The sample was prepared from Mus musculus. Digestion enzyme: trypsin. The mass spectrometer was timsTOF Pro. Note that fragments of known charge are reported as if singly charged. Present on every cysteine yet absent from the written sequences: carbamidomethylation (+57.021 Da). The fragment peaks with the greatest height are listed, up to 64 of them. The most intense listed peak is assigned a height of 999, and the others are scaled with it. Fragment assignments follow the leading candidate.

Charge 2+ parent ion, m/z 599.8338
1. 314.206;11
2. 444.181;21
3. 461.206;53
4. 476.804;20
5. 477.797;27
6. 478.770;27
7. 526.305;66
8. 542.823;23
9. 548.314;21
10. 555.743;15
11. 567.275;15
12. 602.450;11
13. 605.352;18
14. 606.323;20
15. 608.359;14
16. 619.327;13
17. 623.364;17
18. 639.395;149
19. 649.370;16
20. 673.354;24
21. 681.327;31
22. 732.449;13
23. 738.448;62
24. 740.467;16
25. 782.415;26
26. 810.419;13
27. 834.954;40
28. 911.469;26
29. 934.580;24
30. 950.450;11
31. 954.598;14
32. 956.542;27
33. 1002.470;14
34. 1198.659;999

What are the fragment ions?
b3-17 at 444.181; b3 at 461.206; y7^2 at 476.804; y4 at 526.305; y5 at 639.395; b5 at 673.354; y6 at 738.448; b6 at 810.419; b7 at 911.469; y7-18 at 934.580; p at 1198.659

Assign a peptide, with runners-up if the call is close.
DMK(hib)VLHTIR
Assignment confidence: 0.90
Other possibilities: none

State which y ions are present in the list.
y4, y5, y6 and y7.

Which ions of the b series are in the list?
b3, b5, b6 and b7.

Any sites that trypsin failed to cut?
The peptide contains none.